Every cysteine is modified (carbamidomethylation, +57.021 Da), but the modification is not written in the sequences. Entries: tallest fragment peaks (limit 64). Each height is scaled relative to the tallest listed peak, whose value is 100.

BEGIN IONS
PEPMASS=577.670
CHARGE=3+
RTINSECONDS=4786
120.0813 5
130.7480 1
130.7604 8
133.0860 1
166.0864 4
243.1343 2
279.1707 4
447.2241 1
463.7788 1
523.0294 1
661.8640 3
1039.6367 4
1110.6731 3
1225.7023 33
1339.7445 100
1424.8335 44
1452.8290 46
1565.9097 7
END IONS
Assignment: VRRQATTIIADNIIF
Estimated probability: 99%
Next best: none
Mods: none | Molecular formula: C77H131N23O22 | Theoretical neutral mass: 1729.9839 Da | Matched intensity: 94% | Cleavages seen: 7 of 14 | Protein match: Single-stranded DNA-binding protein, mitochondrial (SSBP1, Q04837) | Observed mass: 1729.988 Da | Residues whose order the peaks leave open: V1-I8
Annotated peaks:
120.0813 imm F
166.0864 y1
279.1707 y2
463.7788 b8(2+)
661.8640 b12-NH3(2+)
1039.6367 b9
1110.6731 b10
1225.7023 b11
1339.7445 b12
1424.8335 a13
1452.8290 b13
1565.9097 b14

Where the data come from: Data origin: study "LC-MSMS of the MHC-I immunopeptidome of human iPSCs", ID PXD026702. Sample: Homo sapiens. Experimental condition: strain: Fibro-iPSC; material: cells; treatment: untreated; extract: MHC class I immunoprecipitation (W6/32). No protease step here; the peptides were measured undigested. These spectra were measured on Q Exactive HF.